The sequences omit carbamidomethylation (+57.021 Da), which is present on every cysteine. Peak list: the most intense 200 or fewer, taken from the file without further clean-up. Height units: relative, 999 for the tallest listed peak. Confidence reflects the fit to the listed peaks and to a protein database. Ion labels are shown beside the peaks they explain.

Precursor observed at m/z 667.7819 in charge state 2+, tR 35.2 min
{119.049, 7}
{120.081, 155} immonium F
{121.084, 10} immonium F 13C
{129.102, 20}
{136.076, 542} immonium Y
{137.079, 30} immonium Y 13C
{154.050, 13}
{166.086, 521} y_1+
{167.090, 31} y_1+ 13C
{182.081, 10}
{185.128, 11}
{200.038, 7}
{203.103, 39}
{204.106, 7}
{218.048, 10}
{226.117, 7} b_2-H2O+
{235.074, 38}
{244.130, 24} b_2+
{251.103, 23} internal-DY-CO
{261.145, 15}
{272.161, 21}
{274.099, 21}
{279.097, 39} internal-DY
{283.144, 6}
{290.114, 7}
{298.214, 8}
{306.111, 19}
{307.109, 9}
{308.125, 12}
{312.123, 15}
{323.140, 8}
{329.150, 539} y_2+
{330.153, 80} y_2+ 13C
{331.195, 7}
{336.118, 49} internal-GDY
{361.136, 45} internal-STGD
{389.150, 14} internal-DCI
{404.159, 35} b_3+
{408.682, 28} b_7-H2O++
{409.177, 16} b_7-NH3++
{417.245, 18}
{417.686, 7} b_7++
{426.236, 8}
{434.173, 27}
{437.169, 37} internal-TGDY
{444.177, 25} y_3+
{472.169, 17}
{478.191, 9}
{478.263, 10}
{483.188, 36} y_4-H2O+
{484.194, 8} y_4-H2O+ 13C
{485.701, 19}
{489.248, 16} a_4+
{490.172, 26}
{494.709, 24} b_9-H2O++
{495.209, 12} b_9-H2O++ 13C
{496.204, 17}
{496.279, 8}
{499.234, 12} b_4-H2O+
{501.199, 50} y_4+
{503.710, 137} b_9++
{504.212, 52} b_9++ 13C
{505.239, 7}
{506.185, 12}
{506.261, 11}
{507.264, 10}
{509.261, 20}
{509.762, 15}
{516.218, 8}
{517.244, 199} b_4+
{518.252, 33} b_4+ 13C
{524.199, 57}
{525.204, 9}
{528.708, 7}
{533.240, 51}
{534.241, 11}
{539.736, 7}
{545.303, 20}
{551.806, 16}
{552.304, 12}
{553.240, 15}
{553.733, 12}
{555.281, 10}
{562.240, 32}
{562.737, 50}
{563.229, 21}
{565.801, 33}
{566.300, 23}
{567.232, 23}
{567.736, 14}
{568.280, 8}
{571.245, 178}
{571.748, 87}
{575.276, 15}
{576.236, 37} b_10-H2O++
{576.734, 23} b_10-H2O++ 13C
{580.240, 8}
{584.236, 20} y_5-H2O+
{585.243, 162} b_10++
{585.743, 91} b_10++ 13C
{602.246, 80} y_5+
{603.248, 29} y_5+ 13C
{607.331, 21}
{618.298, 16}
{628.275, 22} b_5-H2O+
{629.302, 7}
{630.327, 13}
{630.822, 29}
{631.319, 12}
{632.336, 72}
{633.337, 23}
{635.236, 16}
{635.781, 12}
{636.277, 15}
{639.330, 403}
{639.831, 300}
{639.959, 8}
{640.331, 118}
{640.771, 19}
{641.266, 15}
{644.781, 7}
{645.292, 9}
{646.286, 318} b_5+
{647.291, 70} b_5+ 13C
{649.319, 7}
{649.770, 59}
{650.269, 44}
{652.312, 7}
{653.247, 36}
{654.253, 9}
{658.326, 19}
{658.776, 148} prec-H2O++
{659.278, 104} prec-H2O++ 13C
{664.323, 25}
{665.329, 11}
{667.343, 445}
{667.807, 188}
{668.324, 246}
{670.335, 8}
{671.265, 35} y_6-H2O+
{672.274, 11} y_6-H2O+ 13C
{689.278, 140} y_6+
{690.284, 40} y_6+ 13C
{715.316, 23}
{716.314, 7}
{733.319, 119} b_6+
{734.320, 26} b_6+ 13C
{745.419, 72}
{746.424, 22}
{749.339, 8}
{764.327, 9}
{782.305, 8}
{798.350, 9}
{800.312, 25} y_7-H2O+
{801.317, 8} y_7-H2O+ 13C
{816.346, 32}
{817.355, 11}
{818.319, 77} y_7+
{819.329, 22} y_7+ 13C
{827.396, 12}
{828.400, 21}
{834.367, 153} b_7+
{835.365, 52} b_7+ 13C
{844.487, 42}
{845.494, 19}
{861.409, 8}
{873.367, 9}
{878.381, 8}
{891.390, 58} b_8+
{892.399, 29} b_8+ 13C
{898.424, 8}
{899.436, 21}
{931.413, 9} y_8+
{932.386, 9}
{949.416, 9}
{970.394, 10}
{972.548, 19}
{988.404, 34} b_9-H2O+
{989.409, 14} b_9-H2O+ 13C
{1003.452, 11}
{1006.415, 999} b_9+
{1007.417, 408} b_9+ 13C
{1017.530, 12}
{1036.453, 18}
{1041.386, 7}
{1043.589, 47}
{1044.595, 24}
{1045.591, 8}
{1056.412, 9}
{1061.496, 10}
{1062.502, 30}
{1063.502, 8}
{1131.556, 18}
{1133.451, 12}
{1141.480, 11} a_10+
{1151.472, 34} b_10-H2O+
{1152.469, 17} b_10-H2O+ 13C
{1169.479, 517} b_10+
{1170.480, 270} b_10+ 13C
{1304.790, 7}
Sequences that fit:
1. KDCIESTGDYF, probability 0.99
Mods: only the fixed ones
Elemental formula: C57H83N13O22S
Theoretical neutral mass: 1333.5496 Da
Precursor error: -0.3 ppm
Order taken from the database: K1-D2

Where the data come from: Experimental condition: run type: standard. These are HCD spectra. Material: synthetic peptides.